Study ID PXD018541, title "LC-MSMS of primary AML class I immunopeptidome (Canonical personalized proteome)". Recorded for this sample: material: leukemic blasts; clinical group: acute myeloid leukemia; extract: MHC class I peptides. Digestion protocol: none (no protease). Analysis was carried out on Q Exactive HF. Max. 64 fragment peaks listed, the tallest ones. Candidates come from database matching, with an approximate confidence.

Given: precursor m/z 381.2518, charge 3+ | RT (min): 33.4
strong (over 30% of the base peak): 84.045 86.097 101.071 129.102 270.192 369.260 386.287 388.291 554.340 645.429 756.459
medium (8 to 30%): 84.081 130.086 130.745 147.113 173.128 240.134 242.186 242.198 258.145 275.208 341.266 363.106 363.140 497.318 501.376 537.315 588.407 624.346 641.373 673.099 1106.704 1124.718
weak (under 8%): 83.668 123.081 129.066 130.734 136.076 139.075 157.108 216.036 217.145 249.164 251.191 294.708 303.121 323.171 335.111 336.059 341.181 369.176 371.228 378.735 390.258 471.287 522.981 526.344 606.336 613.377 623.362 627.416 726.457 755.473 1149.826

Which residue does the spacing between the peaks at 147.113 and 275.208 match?
A gap of 128.095 fits lysine (K), residue mass 128.095.

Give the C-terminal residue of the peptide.
Lysine, i.e. K.

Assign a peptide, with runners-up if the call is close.
RLVQGSILKK - near certain, 99%

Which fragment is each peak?
84.045 → Imm-Q-NH3
84.081 → Imm-K-NH3
86.097 → Imm-L/I
101.071 → Imm-Q
129.102 → y1-H2O
130.086 → y1-NH3
147.113 → y1
240.134 → int GSI-H2O
242.186 → int LK
242.198 → a2
249.164 → b4^2+
251.191 → y4^2+
258.145 → int GSI
270.192 → b2
275.208 → y2
294.708 → y5^2+
341.266 → a3
369.260 → b3
371.228 → int GSIL
378.735 → y7-NH3^2+
388.291 → y3
497.318 → b4
501.376 → y4
526.344 → a5
537.315 → b5-NH3
554.340 → b5
588.407 → y5
613.377 → a6
623.362 → b6-H2O
624.346 → b6-NH3
627.416 → y6-H2O
641.373 → b6
645.429 → y6
755.473 → y7-H2O
756.459 → y7-NH3

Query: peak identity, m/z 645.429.
The peak at m/z 645.429 is assigned to y6, which represents the last 6 residues (GSILKK), charge 1+.